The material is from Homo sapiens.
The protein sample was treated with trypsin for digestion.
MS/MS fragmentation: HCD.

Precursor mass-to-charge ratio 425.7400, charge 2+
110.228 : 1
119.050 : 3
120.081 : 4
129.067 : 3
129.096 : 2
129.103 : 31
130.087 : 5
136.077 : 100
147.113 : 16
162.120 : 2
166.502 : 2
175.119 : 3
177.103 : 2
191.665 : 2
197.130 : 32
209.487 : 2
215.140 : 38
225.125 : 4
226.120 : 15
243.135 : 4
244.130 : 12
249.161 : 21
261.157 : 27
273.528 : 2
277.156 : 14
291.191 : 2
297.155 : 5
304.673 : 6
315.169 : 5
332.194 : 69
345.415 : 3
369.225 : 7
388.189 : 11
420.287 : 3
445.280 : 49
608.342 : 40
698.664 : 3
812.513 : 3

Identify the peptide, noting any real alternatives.
1) ELYLANK (very high, 99%)

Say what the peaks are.
y1-H2O 129.103
y1-NH3 130.087
imm Y 136.077
y1 147.113
a2 215.140
b2-H2O 225.125
b2 243.135
y2-NH3 244.130
int LY-CO 249.161
y2 261.157
int LY 277.156
y5^2 304.673
y3-NH3 315.169
y3 332.194
b3-H2O 388.189
y4 445.280
y5 608.342

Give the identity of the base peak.
m/z 136.077 represents imm Y, namely the immonium ion of tyrosine.

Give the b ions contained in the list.
b2.